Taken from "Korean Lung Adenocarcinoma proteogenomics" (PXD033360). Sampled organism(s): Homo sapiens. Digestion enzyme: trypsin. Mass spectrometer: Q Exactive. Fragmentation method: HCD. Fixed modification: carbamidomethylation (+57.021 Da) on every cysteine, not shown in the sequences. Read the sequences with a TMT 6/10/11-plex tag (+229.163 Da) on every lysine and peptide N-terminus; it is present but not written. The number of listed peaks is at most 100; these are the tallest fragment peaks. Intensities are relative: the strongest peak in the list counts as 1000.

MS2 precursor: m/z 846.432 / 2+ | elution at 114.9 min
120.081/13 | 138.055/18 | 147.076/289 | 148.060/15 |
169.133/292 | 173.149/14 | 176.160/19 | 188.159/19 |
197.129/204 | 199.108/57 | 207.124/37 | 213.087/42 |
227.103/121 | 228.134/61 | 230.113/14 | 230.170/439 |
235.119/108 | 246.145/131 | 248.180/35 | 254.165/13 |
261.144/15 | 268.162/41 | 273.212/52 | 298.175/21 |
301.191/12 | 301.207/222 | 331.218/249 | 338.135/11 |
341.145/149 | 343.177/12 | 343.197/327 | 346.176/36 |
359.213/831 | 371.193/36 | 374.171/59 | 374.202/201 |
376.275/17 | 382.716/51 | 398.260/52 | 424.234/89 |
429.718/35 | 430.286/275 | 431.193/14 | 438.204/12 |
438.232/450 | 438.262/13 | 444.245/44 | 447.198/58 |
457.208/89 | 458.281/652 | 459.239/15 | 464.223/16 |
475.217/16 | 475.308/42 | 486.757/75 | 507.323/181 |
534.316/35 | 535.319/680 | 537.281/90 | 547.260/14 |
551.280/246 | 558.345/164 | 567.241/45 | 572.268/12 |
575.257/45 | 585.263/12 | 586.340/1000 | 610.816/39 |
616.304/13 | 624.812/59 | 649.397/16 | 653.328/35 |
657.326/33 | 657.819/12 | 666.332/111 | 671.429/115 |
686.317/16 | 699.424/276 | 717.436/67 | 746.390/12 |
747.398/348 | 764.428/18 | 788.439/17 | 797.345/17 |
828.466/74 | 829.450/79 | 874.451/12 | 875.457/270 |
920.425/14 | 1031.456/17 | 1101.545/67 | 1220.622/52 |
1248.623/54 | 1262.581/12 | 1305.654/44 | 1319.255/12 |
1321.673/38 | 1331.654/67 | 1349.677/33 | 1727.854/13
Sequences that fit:
* APHPDQPEFTPVQ (0.99)
PTMs: only the fixed ones
Matched intensity: 45%
Bonds covered: 11 of 12
Organism: Homo sapiens
Precursor neutral mass: 1690.849 Da
Specificity: one end was not made by the enzyme
Annotation:
120.081 imm F
147.076 y1
228.134 y2-H2O
230.170 cleaved tag
246.145 y2
273.212 a1
298.175 int. TPV
301.207 b1
341.145 int. PDQ
343.197 y3
346.176 int. FTP
374.171 int. PEF
398.260 b2
429.718 b6-NH3 2+
438.232 b6 2+
444.245 y4
447.198 int. PHPD
475.217 int. PEFT
486.757 b7 2+
507.323 a3
535.319 b3
551.280 b8 2+
567.241 int. PDQPE
572.268 int. PEFTP
575.257 int. PHPDQ
616.304 b9-NH3 2+
624.812 b9 2+
666.332 b10-H2O 2+
747.398 b5
875.457 b6
1101.545 b8
1220.622 a9
1248.623 b9
1321.673 a10
1331.654 b10-H2O
1349.677 b10